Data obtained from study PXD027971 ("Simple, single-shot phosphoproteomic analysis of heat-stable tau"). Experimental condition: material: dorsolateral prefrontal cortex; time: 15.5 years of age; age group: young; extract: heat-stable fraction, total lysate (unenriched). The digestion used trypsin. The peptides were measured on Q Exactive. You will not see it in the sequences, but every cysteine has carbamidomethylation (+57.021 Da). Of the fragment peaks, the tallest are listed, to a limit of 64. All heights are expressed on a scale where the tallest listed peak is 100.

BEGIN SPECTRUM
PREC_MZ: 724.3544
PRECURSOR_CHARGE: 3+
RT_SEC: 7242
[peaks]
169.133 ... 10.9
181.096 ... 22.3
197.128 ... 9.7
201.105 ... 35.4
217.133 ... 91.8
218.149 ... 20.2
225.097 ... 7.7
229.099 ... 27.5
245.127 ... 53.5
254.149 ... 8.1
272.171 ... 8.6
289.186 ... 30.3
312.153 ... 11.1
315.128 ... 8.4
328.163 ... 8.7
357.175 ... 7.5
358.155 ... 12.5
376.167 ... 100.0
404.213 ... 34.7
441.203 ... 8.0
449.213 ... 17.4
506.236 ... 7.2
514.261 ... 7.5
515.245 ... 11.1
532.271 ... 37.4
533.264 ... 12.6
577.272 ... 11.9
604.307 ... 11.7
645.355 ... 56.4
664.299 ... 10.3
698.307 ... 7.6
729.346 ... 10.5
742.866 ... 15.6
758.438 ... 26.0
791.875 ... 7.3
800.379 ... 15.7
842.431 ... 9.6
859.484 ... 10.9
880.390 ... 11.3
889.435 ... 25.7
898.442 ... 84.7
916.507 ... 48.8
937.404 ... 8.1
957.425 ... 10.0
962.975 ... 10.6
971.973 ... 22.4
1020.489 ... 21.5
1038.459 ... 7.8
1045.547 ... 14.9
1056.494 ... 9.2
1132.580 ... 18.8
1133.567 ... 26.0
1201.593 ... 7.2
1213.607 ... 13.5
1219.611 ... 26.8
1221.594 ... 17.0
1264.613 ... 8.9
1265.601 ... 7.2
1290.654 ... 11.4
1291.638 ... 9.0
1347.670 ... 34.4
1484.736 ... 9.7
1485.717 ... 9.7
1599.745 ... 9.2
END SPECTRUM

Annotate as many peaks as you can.
y2 (218.149), y3 (289.186), y4 (404.213), y5 (532.271), y6 (645.355), y7 (758.438), y8 (859.484), y9 (916.507), y10 (1045.547), y11 (1132.580), y12 (1219.611), y13 (1290.654), y14 (1347.670), y15 (1484.736), y15++ (742.866), y16 (1599.745), y16++ (800.379), y18++ (898.442), y19++ (971.973), b2 (229.099), b3 (376.167), b8++ (441.203), y5-H2O (514.261), y5-NH3 (515.245), y12-H2O (1201.593), y16-NH3++ (791.875), y18-H2O++ (889.435), y19-H2O++ (962.975), b3-H2O (358.155), b14-H2O++ (698.307), a2 (201.105), int PV-CO (169.133), int PV (197.128), int PF-CO (217.133), int PF (245.127), int PVN(+0.98) (312.153), int QDA (315.128), int LQD (357.175), int PVN(+0.98)H (449.213), int PVN(+0.98)HG (506.236), int PVN(+0.98)HGA (577.272)

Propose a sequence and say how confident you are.
- MPFPVN(+0.98)HGASSEGTLLQDAAK - 99%

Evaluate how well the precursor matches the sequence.
The expected m/z is 724.3528, making the error +2.3 ppm.

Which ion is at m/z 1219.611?
That peak, m/z 1219.611, is y12: the last 12 residues (SSEGTLLQDAAK), charge 1+.

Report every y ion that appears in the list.
y2, y3, y4, y5, y6, y7, y8, y9, y10, y11, y12, y13, y14, y15, y16, y18 and y19.